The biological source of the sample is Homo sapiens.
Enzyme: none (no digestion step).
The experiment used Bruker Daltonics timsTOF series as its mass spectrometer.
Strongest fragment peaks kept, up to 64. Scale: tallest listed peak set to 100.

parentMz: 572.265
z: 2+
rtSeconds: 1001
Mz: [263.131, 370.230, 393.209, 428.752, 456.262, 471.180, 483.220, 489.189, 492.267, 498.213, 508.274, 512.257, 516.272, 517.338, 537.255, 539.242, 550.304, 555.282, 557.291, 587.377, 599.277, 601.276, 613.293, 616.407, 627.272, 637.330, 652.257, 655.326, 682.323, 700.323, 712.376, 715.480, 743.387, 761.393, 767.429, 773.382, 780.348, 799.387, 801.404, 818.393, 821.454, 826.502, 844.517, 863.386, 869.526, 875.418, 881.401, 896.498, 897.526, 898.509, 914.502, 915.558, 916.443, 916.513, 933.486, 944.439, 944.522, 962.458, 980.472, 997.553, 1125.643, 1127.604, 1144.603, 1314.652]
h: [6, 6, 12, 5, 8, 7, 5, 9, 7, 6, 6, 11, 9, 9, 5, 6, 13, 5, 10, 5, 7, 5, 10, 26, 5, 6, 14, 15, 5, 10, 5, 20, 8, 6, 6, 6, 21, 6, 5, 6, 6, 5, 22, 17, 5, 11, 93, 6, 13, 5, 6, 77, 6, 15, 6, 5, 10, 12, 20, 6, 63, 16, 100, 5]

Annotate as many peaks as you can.
881.401 is y7, 780.348 is y6, 980.472 is y8, 863.386 is y7-H2O, 655.326 is b5, 652.257 is y5, 393.209 is int. TKY, 962.458 is b8, 875.418 is b7, 489.189 is y4, 492.267 is b4, 471.180 is y4-H2O, 818.393 is b6, 263.131 is b2, 637.330 is b5-H2O, 801.404 is b6-NH3, 944.439 is b8-H2O

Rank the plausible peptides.
YVTKYYGSY
Confidence in the match: confident